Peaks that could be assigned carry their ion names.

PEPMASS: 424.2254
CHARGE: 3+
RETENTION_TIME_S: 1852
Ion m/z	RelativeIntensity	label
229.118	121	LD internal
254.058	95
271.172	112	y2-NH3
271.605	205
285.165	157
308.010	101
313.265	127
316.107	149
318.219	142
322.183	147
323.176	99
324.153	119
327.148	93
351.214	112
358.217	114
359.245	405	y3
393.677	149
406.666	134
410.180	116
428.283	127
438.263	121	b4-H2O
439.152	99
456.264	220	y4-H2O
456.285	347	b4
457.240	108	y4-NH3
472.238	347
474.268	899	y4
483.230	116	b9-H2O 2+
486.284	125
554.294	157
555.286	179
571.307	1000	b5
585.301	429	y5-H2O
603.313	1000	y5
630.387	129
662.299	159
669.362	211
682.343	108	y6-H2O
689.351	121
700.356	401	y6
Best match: KLDVDPEDALR
Chance of being right: 99%
Modifications: none
Theoretical neutral mass: 1269.6565 Da
Precursor error: -1.7 ppm
Bonds covered: 5 of 10
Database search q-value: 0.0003
Order not fixed by the main ion series: K1-V4, A9-R11

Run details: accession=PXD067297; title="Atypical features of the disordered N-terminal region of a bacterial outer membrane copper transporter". The sample under study is from Caulobacter vibrioides NA1000. Experimental condition: strain: NA1000; medium: PYE. Protease: trypsin. MS instrument: timsTOF Pro.